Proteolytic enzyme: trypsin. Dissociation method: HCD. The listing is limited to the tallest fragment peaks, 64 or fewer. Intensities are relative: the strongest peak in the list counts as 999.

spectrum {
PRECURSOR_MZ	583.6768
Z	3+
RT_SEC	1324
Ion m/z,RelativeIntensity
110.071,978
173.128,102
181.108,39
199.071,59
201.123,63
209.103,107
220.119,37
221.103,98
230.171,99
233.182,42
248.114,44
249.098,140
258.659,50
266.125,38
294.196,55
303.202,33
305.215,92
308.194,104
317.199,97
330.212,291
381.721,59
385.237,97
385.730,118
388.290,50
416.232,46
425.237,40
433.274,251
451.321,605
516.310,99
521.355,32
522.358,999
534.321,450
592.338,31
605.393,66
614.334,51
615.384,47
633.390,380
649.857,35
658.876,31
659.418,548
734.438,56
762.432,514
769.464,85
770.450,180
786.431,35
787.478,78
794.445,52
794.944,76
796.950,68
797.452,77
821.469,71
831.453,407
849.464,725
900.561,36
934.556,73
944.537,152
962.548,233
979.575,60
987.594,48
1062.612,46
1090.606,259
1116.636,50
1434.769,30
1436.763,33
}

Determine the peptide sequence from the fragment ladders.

For precursor m/z 583.6768 and charge 3+: neutral mass 1748.009 Da.

Starting from water plus a proton (19.018), the y series reads from the C-terminus:
y1 451.321: +432.303 = K(+304.21)
y2 522.358: +71.037 = A
y3 659.418: +137.060 = H
y4 787.478: +128.060 = Q
y5 900.561: +113.083 = L/I
y6 987.594: +87.033 = S
y7 1116.636: +129.042 = E
What is left from the last y ion to MH+: 632.38 = an unassigned stretch

b fragments, read from the N-terminus, starting with one proton (1.007):
b1 433.274: +432.267 = Q with the terminal +304.21
b2 534.321: +101.047 = T
b3 633.390: +99.069 = V
b4 762.432: +129.042 = E
b5 849.464: +87.032 = S
b6 962.548: +113.084 = L/I
b7 1090.606: +128.058 = Q
Subtract the last b ion from the whole peptide (MH+, less water): 640.40 = an unassigned stretch

The matched sequence, [TMTpro]-QTVESIQHAK[TMTpro], has a theoretical mass of 1748.008 Da. Telling L from I takes more than these masses.

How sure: high
Peak assignments: H immonium (110.071) | TV-CO internal (173.128) | HA-CO internal (181.108) | TV internal (201.123) | HA internal (209.103) | QH internal (266.125) | tag ion (305.215) | y3 2+ (330.212) | y4-NH3 2+ (385.730) | b1 (433.274) | y1 (451.321) | b2-H2O (516.310) | y2 (522.358) | b2 (534.321) | a3 (605.393) | b8 2+ (614.334) | b3-H2O (615.384) | b3 (633.390) | b9 2+ (649.857) | y9 2+ (658.876) | y3 (659.418) | a4 (734.438) | b4 (762.432) | y4-H2O (769.464) | y4-NH3 (770.450) | y4 (787.478) | a5 (821.469) | b5-H2O (831.453) | b5 (849.464) | y5 (900.561) | a6 (934.556) | b6-H2O (944.537) | b6 (962.548) | y6 (987.594) | a7 (1062.612) | b7 (1090.606) | y7 (1116.636)